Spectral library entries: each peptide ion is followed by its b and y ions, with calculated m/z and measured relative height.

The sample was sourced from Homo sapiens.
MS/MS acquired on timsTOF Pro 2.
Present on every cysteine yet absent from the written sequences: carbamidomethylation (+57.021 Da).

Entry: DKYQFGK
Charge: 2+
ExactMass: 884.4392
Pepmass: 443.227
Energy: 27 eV
data:
  204.134: 47  # y(2)
  244.129: 30  # b(2)
  351.203: 100  # y(3)
  407.193: 53  # b(3)
  479.261: 23  # y(4)
  535.251: 26  # b(4)
  642.325: 55  # y(5)
  770.420: 40  # y(6)

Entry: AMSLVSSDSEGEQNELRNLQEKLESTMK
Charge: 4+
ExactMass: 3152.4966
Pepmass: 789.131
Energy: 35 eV
data:
  203.085: 35  # b(2)
  290.117: 34  # b(3)
  379.201: 19  # y(3)
  403.201: 45  # b(4)
  466.233: 24  # y(4)
  502.269: 44  # b(5)
  547.282: 48  # y(9)(2+)
  589.301: 60  # b(6)
  595.276: 37  # y(5)
  603.824: 25  # y(10)(2+)
  708.360: 100  # y(6)
  738.896: 41  # y(12)(2+)
  791.360: 20  # b(8)
  795.438: 40  # y(13)(2+)
  836.455: 20  # y(7)
  859.959: 19  # y(14)(2+)
  916.980: 28  # y(15)(2+)
  917.418: 4  # b(17)(2+)
  965.497: 26  # y(8)
  981.010: 43  # y(16)(2+)
  1045.531: 27  # y(17)(2+)
  1074.042: 68  # y(18)(2+)
  1093.556: 13  # y(9)
  1095.011: 32  # b(20)(2+)
  1138.563: 15  # y(19)(2+)
  1182.079: 29  # y(20)(2+)
  1239.593: 51  # y(21)(2+)
  1283.109: 42  # y(22)(2+)
  1326.625: 28  # y(23)(2+)
  1376.159: 26  # y(24)(2+)

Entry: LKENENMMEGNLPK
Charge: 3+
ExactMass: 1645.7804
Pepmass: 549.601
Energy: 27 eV
data:
  244.166: 100  # y(2)
  371.229: 14  # b(3)
  394.702: 24  # y(7)(2+)
  430.203: 62  # b(7)(2+)
  460.222: 63  # y(8)(2+)
  528.314: 67  # y(5)
  614.314: 35  # b(5)
  657.357: 54  # y(6)
  728.357: 68  # b(6)
  767.355: 34  # y(13)(2+)
  788.397: 73  # y(7)
  859.398: 31  # b(7)
  919.438: 50  # y(8)

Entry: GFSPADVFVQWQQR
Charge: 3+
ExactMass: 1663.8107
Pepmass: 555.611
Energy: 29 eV
data:
  292.129: 44  # b(3)
  431.236: 16  # y(3)
  617.315: 100  # y(4)
  674.314: 5  # b(7)
  687.352: 44  # y(11)(2+)
  745.374: 53  # y(5)
  821.383: 19  # b(8)
  844.442: 14  # y(6)
  991.511: 6  # y(7)
  1205.606: 11  # y(9)
  1276.643: 24  # y(10)